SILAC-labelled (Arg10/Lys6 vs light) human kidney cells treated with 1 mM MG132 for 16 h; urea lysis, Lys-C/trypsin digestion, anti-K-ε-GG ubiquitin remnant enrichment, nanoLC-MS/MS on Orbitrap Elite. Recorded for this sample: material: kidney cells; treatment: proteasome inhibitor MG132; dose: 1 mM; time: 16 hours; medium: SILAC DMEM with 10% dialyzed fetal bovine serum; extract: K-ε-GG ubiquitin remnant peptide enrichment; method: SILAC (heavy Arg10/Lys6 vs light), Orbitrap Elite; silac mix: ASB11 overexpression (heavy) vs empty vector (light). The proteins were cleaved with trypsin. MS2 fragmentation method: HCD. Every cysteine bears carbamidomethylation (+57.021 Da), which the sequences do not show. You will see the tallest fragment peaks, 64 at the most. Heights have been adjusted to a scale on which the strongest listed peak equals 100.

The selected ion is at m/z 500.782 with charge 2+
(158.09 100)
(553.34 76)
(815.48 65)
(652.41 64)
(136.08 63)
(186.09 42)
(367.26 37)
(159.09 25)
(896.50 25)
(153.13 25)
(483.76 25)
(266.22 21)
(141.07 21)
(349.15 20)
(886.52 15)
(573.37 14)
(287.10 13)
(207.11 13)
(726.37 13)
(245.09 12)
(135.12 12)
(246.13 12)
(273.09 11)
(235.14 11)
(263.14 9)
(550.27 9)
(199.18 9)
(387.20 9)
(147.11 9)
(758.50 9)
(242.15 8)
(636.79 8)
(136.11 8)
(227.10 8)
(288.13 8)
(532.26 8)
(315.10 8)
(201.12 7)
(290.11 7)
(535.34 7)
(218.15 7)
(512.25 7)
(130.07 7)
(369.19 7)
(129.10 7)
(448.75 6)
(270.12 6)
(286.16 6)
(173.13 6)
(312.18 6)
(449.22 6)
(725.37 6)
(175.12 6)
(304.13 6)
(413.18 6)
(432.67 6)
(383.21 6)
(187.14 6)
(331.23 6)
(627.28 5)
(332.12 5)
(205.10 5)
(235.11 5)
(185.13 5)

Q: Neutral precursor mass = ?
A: 999.549 Da, found by subtracting 1.00728 from the m/z and multiplying the difference by 2.

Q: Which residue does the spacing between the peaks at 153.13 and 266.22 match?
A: Gap 113.09: leucine or isoleucine (L/I), residue mass 113.08.

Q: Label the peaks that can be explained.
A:
mz,ion
135.12,y1-18
136.08,immonium Y
136.11,y1-17
153.13,y1
158.09,a2
159.09,immonium W
186.09,b2
207.11,int. AY-28
235.11,int. AY
235.14,int. YV-28
263.14,int. YV
266.22,y2
270.12,int. WT-18
286.16,int. VW
288.13,int. WT
332.12,b3-17
349.15,b3
367.26,y3
369.19,int. VWT-18
387.20,int. VWT
449.22,int. YVW
535.34,y4-18
550.27,int. YVWT
553.34,y4
652.41,y5
815.48,y6

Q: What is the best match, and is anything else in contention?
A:
1. NAYVWTLK[+6.0201] (confidence 99%)

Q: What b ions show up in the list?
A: b2 and b3.

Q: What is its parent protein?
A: Actin-related protein 2/3 complex subunit 1B (ARPC1B, O15143), residues 75 to 82.

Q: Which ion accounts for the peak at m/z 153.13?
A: Assignment for m/z 153.13: y1, i.e. the last residue (K), charge 1+.